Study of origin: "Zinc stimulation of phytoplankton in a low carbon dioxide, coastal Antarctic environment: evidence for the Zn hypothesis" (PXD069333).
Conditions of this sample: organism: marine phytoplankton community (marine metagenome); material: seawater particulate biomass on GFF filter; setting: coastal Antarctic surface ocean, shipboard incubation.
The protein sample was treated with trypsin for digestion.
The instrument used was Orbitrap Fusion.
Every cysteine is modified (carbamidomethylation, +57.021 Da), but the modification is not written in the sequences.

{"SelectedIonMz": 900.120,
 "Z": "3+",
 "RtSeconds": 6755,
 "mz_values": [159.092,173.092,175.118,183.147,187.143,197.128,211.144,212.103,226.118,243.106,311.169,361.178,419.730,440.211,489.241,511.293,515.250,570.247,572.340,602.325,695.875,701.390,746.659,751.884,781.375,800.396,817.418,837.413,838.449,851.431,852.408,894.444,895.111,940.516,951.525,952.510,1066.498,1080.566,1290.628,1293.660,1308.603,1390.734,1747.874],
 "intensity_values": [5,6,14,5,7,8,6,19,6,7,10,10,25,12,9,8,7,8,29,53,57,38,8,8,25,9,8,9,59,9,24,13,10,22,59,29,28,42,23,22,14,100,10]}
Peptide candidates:
1) KSETFSTAVDNQPNVEIHVLQGER (confidence 0.99)
PTMs: none
Calculated mass: 2697.3358 Da
Intensity explained: 73%
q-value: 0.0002
Observed mass: 2697.338 Da
Order not fixed by the main ion series: K1-E3, T4-T7, N11-Q12, P13-V15, G22-E23
What each peak is: 173.092 [b3(2+)]; 175.118 [y1]; 212.103 [int PN]; 226.118 [int QP]; 243.106 [int NQ]; 311.169 [int PNV]; 361.178 [y3]; 419.730 [y7(2+)]; 440.211 [int PNVE]; 489.241 [y4]; 602.325 [y5]; 695.875 [y12(2+)]; 701.390 [y6]; 781.375 [b7]; 838.449 [y7]; 852.408 [b8]; 894.444 [prec-17(3+)]; 951.525 [y8]; 1066.498 [b10]; 1080.566 [y9]; 1308.603 [b12]; 1390.734 [y12]; 1747.874 [y15]